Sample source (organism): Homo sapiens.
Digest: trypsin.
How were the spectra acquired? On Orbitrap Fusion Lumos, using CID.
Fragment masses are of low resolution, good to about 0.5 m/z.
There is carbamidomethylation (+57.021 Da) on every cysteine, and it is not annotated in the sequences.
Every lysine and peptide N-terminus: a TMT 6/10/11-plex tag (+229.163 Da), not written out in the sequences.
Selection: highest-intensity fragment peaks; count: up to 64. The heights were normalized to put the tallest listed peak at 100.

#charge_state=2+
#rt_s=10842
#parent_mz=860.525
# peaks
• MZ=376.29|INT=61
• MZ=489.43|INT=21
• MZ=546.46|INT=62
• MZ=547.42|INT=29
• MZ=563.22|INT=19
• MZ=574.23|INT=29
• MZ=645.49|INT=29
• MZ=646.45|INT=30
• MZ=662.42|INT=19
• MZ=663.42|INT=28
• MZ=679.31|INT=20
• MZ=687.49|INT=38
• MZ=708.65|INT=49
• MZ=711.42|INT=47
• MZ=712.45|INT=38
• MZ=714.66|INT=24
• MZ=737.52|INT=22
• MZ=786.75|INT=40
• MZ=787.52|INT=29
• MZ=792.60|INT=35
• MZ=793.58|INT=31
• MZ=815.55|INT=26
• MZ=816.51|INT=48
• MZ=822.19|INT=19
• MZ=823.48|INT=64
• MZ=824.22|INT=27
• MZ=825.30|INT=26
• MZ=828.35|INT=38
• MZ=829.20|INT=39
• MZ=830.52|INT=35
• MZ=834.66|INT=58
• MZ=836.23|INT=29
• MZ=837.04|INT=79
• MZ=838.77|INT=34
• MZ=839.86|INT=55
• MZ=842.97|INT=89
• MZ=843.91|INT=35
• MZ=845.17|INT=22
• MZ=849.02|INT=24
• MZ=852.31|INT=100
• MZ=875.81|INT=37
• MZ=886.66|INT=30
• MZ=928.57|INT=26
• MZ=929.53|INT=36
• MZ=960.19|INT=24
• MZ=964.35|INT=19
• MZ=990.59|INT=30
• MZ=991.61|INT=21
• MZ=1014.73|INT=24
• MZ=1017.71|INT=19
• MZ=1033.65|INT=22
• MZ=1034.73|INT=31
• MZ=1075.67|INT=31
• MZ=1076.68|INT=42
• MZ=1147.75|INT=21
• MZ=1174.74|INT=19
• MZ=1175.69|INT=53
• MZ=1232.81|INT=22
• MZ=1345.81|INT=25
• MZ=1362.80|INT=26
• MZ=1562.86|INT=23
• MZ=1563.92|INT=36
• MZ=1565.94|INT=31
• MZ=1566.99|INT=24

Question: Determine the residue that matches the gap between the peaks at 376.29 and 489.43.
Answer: A difference of 113.14 is observed; it matches leucine or isoleucine (L/I), residue mass 113.08.

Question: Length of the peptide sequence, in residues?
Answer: Residues: 11.

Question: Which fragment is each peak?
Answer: [(376.29, "y1 +K"), (489.43, "y2 +L"), (645.49, "y4 +VG"), (792.60, "y5 +F"), (1033.65, "y7 +QL"), (687.49, "b4"), (815.55, "b5 +Q"), (928.57, "b6 +L"), (1075.67, "b7 +F"), (1174.74, "b8 +V"), (546.46, "y3 or a3"), (574.23, "b3 or y8++")]

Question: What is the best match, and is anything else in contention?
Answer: ETNIQLFVGLK (99%)

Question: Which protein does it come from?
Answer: Selenocysteine-specific elongation factor (EEFSEC, P57772), residues 497 to 507.

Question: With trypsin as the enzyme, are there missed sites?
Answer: Zero missed sites.

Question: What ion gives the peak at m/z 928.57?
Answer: Peak m/z 928.57 -> b6: the first 6 residues (ETNIQL), charge 1+.